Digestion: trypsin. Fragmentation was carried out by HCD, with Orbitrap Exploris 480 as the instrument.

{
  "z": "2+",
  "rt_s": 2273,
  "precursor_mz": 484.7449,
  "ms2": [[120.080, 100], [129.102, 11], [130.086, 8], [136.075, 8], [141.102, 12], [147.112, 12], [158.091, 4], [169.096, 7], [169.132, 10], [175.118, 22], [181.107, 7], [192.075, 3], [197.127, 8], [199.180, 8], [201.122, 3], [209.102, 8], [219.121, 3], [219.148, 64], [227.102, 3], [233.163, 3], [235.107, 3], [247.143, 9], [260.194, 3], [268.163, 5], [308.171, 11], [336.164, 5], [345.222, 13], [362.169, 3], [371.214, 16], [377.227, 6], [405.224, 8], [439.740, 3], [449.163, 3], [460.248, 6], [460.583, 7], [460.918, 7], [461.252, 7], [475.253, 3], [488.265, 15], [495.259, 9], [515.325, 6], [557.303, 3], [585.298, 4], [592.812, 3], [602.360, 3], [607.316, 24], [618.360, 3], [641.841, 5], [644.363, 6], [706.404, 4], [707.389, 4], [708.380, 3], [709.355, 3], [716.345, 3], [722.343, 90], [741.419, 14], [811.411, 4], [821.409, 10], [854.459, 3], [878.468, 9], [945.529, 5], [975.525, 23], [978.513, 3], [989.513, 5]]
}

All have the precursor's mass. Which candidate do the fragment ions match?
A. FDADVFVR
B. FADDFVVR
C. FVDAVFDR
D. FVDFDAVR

D, sequence FVDFDAVR. b and y ions that find a matching peak: 3 for A, 3 for B, 6 for C and 8 for D.

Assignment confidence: 99%
Fragment annotation: immonium F at 120.080; y1-17 at 158.091; y1 at 175.118; a2 at 219.148; b2 at 247.143; y3 at 345.222; b3 at 362.169; DFDA internal at 449.163; y4 at 460.248; y5 at 607.316; y6 at 722.343; y7 at 821.409